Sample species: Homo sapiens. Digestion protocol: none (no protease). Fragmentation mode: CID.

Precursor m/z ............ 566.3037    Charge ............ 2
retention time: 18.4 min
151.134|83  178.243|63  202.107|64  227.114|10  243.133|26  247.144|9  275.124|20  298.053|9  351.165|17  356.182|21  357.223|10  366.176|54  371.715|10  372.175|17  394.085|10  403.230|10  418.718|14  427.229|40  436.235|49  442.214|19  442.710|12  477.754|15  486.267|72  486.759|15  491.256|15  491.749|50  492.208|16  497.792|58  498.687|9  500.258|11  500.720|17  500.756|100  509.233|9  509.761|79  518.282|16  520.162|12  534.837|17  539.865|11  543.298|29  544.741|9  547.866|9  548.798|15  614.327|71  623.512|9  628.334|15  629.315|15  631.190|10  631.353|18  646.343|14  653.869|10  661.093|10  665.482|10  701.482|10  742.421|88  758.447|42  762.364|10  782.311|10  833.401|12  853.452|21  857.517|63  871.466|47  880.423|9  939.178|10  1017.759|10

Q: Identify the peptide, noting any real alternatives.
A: SRIEQKEEL
Match probability: 0.99
Runners-up: none in contention

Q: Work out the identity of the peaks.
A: 518.282 = y4 | 646.343 = y5 | 357.223 = b3 | 486.267 = b4 | 614.327 = b5 | 742.421 = b6 | 371.715 = b6++ | 871.466 = b7 | 436.235 = b7++ | 500.756 = b8++ | 243.133 = y2-H2O | 372.175 = y3-H2O | 628.334 = y5-H2O | 629.315 = y5-NH3 | 227.114 = b2-NH3 | 853.452 = b7-H2O | 427.229 = b7-H2O++ | 491.749 = b8-H2O++

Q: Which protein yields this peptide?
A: SUMO-activating enzyme subunit 2 (UBA2, Q9UBT2), residues 625 to 633.

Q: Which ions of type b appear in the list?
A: b3, b4, b5, b6, b7 and b8.

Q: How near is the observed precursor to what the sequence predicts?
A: That is an error of -0.3 ppm, since the calculated m/z is 566.3039.

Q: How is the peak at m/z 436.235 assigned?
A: m/z: 436.235 | Ion: b7++ | Description: the first 7 residues (SRIEQKE), charge 2+